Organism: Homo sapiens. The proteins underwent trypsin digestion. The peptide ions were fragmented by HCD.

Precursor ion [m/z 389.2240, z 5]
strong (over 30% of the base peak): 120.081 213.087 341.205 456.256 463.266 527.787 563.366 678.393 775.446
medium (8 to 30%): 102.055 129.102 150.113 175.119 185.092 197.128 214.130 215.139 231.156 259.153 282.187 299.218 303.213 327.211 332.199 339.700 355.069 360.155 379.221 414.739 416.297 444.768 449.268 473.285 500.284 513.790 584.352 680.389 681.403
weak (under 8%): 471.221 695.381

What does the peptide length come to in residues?
The peptide has 16 residues.

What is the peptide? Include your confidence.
{"RGIEKPPFELPDFIKR": 0.99}

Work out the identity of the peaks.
{"102.055": "imm. E", "120.081": "imm. F", "175.119": "y1", "185.092": "PD-CO internal", "213.087": "PD internal", "214.130": "b2", "259.153": "y6+++", "282.187": "y4++", "299.218": "a3", "303.213": "y2", "327.211": "b3", "332.199": "b6-H2O++", "339.700": "y5++", "341.205": "b6++", "360.155": "PDF internal", "379.221": "y6-H2O++", "416.297": "y3", "444.768": "y7++", "456.256": "b4", "463.266": "b8++", "471.221": "PPFE internal", "500.284": "y8-H2O++", "527.787": "b9++", "563.366": "y4", "584.352": "b5", "678.393": "y5", "681.403": "b6", "775.446": "y6"}